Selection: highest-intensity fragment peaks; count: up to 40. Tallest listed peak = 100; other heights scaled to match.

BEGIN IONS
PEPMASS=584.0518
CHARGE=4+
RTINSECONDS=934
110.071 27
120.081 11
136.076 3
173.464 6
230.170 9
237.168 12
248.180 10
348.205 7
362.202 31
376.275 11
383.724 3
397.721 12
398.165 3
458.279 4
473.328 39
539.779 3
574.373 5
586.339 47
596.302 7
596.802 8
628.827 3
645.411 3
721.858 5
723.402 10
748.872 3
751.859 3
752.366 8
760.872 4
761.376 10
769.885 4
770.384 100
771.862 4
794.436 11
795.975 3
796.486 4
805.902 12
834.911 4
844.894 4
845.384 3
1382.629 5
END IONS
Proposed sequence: no peptide assigned

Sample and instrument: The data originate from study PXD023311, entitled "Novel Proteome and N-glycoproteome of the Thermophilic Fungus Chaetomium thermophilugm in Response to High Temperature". The sample originates from Thermochaetoides thermophila. Recorded for this sample: strain: CGMCC 3.17990; material: mycelium; medium: CCM medium; time: 3 days growth; temperature: 30, 50 and 55 °C mixed in one TMT set; fraction: 15. Digest: trypsin. Precursors were fragmented using HCD; instrument: Q Exactive Plus.